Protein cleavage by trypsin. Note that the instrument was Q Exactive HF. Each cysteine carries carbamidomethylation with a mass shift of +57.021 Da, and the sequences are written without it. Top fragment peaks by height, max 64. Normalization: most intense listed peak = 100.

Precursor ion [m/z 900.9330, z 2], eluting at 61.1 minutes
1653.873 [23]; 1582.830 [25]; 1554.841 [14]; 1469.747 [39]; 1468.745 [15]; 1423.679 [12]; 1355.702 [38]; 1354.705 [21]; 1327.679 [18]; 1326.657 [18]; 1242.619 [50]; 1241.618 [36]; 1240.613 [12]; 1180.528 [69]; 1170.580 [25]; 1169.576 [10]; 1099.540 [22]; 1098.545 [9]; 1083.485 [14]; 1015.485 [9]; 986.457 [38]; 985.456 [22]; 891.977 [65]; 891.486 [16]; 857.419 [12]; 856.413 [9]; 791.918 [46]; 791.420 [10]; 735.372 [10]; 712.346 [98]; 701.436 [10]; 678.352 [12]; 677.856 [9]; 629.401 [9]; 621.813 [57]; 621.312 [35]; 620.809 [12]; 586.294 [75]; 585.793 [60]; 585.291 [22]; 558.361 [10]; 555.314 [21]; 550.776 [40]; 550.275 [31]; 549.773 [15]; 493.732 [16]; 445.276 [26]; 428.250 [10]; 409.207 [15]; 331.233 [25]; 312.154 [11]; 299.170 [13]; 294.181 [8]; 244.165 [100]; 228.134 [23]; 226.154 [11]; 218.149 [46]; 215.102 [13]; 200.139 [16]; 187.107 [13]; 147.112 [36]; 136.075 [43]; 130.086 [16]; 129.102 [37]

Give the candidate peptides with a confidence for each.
{"DVYPPVDAGNSMPVDPK": "probable"}

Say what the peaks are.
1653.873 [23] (unassigned); 1582.830 [25] (unassigned); 1554.841 [14] (unassigned); 1469.747 [39] (unassigned); 1468.745 [15] (unassigned); 1423.679 [12] (y14); 1355.702 [38] (unassigned); 1354.705 [21] (unassigned); 1327.679 [18] (unassigned); 1326.657 [18] (unassigned); 1242.619 [50] (unassigned); 1241.618 [36] (unassigned); 1240.613 [12] (unassigned); 1180.528 [69] (unassigned); 1170.580 [25] (unassigned); 1169.576 [10] (unassigned); 1099.540 [22] (unassigned); 1098.545 [9] (unassigned); 1083.485 [14] (unassigned); 1015.485 [9] (y10); 986.457 [38] (unassigned); 985.456 [22] (unassigned); 891.977 [65] (unassigned); 891.486 [16] (unassigned); 857.419 [12] (unassigned); 856.413 [9] (unassigned); 791.918 [46] (unassigned); 791.420 [10] (unassigned); 735.372 [10] (unassigned); 712.346 [98] (y14²⁺); 701.436 [10] (unassigned); 678.352 [12] (unassigned); 677.856 [9] (unassigned); 629.401 [9] (unassigned); 621.813 [57] (unassigned); 621.312 [35] (unassigned); 620.809 [12] (unassigned); 586.294 [75] (unassigned); 585.793 [60] (unassigned); 585.291 [22] (unassigned); 558.361 [10] (unassigned); 555.314 [21] (y5); 550.776 [40] (unassigned); 550.275 [31] (unassigned); 549.773 [15] (unassigned); 493.732 [16] (unassigned); 445.276 [26] (unassigned); 428.250 [10] (unassigned); 409.207 [15] (int. PPVD); 331.233 [25] (unassigned); 312.154 [11] (int. PVD); 299.170 [13] (unassigned); 294.181 [8] (int. PPV); 244.165 [100] (y2); 228.134 [23] (unassigned); 226.154 [11] (y2-H2O); 218.149 [46] (unassigned); 215.102 [13] (b2); 200.139 [16] (unassigned); 187.107 [13] (a2); 147.112 [36] (y1); 136.075 [43] (Imm-Y); 130.086 [16] (y1-NH3); 129.102 [37] (y1-H2O)

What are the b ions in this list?
b2.

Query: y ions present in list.
y1, y2, y5, y10 and y14.

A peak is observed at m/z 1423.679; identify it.
It is y14 at m/z 1423.679: the last 14 residues (PPVDAGNSMPVDPK), charge 1+.

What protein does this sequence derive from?
RRM domain-containing protein (A0A7M7QUH8), residues 559 to 575.